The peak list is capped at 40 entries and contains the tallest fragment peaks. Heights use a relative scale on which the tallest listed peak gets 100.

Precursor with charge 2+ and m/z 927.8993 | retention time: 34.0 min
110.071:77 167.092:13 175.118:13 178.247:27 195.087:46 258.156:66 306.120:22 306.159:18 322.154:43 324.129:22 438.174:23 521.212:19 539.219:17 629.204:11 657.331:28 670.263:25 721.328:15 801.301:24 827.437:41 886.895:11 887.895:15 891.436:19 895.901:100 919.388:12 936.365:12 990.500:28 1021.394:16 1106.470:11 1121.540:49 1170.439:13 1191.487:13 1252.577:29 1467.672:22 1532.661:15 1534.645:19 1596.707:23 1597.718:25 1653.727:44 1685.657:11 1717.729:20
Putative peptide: HGENTMMYGIGVGADM(+15.99)R (confidence 0.99)
Share of listed intensity explained: 84%; Bond coverage: 13 of 16; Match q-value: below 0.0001
Ion assignments:
| m/z | ion |
|---|---|
| 895.901 | precursor-CH4SO^2 |
| 110.071 | immonium H |
| 258.156 | y(2)-CH4SO |
| 1121.540 | y(11)-CH4SO |
| 195.087 | b(2) |
| 1653.727 | y(16)-CH4SO |
| 322.154 | y(2) |
| 827.437 | y(9)-CH4SO |
| 1252.577 | y(12)-CH4SO |
| 657.331 | y(7)-CH4SO |
| 990.500 | y(10)-CH4SO |
| 670.263 | b(6) |
| 1597.718 | y(15)-CH4SO+i |
| 801.301 | b(7) |
| 438.174 | b(4) |
| 1596.707 | y(15)-CH4SO |
| 1467.672 | y(14)-CH4SO |
| 306.120 | b(3)-H2O |
| 324.129 | b(3) |
| 1717.729 | y(16) |
| 891.436 | y(9) |
| 521.212 | b(5)-H2O |
| 539.219 | b(5) |
| 1021.394 | b(9) |
| 721.328 | y(7) |
| 175.118 | y(1) |
| 167.092 | a(2) |
| 1191.487 | b(11) |
| 919.388 | precursor-NH3^2 |

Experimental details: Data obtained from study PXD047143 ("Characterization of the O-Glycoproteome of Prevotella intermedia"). Sample source (organism): Prevotella intermedia ATCC 25611 = DSM 20706. Conditions of this sample: strain: ATCC 25611. Proteolysis: trypsin. Acquisition instrument: Orbitrap Fusion Lumos.